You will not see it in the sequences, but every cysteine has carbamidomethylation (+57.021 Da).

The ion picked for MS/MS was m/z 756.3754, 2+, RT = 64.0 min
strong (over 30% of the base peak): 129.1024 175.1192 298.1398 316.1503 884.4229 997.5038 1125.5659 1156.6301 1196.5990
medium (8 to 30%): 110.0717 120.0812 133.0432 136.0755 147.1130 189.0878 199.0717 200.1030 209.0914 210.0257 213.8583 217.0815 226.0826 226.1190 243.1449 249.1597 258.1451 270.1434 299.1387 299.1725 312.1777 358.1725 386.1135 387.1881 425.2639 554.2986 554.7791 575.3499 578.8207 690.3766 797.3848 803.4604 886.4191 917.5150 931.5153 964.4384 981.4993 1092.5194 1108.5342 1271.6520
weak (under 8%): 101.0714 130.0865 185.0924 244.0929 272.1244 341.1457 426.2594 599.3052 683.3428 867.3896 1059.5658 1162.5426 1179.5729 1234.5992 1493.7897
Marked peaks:
175.1192: y(1)
312.1777: y(2)
425.2639: y(3)
554.2986: y(4)
683.3428: y(5)
797.3848: y(6)
884.4229: y(7)
997.5038: y(8)
1125.5659: y(9)
1196.5990: y(10)
217.0815: b(2)
316.1503: b(3)
387.1881: b(4)
867.3896: y(7)-NH3
1108.5342: y(9)-NH3
554.7791: y(9)-NH3^2
1179.5729: y(10)-NH3
199.0717: b(2)-H2O
298.1398: b(3)-H2O
189.0878: a(2)
200.1030: internal AQ
226.0826: internal NE-H2O
244.0929: internal NE
299.1725: internal VAQ
101.0714: Imm-Q
110.0717: Imm-H
Possible sequences:
  DTVAQLSNEEIHR (0.99)
Cleavages seen: 11 of 12
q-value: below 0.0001

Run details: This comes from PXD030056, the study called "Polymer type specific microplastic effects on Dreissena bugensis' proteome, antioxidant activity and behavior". The specimen is from Dreissena rostriformis bugensis. The sample: material: digestive gland. The digest was prepared with trypsin. Run on Q Exactive HF-X.